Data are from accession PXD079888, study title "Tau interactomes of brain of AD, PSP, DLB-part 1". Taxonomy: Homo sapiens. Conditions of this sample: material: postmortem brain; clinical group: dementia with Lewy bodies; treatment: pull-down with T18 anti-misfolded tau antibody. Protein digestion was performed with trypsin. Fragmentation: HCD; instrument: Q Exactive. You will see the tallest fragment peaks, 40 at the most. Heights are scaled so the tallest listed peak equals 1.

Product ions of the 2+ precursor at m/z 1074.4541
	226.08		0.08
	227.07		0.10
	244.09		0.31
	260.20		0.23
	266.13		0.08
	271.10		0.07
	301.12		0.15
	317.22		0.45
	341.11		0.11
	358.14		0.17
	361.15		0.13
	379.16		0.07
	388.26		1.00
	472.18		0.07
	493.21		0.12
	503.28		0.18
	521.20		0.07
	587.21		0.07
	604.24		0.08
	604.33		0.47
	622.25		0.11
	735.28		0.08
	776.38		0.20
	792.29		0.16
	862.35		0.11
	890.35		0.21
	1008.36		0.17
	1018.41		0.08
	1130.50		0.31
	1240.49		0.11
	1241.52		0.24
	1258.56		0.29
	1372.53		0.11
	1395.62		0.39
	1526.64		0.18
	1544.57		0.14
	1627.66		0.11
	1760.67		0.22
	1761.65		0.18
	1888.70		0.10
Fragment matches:
ion	m/z
y2 +LK	260.20
y3 +G	317.22
y4 +A	388.26
y5 +D	503.28
y6 +T	604.33
y8 +GD	776.38
y11 +D(-h2o)QE	1130.50
y12 +Q	1258.56
y13 +H	1395.62
y14 +M	1526.64
b2 +DQ	244.09
b3 +G	301.12
b4 +G	358.14
b5 +Y	521.20
b6 +T	622.25
b8 +MH	890.35
b9 +Q	1018.41
b12 +D(-h2o)QE	1372.53
b14 +GD	1544.57
b16 +TD	1760.67
b18 +AG	1888.70
y12-NH3	1241.52
b2-H2O	226.08
b2-NH3	227.07
b4-NH3	341.11
b6-H2O	604.24
b7-H2O	735.28
a5	493.21
a8	862.35
internal-HQ	266.13
internal-GGYT	379.16
Possible identities: {"DQGGYTMHQD(-h2o)QEGDTDAGLK": "likely", "DQGGYTMHQDQE(-h2o)GDTDAGLK": "long shot"}
The peaks do not settle the modification site.
Measured neutral mass: 2146.894 Da